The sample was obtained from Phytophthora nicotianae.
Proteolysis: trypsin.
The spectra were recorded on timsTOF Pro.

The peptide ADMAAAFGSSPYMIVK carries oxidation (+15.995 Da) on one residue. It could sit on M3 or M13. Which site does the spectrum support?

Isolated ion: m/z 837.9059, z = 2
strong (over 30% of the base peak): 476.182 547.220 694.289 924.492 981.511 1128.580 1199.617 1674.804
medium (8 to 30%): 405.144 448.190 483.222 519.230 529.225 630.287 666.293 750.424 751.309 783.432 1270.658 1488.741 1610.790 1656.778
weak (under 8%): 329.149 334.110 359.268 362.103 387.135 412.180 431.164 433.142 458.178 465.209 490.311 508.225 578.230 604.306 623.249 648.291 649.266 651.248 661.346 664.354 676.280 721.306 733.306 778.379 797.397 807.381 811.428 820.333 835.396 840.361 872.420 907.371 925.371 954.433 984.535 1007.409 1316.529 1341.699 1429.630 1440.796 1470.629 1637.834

The ion evidence from y9 at 981.511, y10 at 1128.580 and y11 at 1199.617 matches a modified M3 and not a modification on M13. site: M3 | peptide: ADM[+15.9949]AAAFGSSPYMIVK.

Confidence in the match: high
Identified fragments:
  359.27 y3
  490.31 y4
  750.42 y6
  924.49 y8
  981.51 y9
  1128.58 y10
  1199.62 y11
  1270.66 y12
  1341.70 y13
  1488.74 y14
  334.11 b3
  405.14 b4
  476.18 b5
  547.22 b6
  694.29 b7
  751.31 b8
  925.37 b10
  1316.53 b13
  1429.63 b14
  387.14 b4-18
  458.18 b5-18
  483.22 b6-64
  630.29 b7-64
  676.28 b7-18
  733.31 b8-18
  820.33 b9-18
  907.37 b10-18
  448.19 a5
  666.29 a7
  329.15 internal-GSSP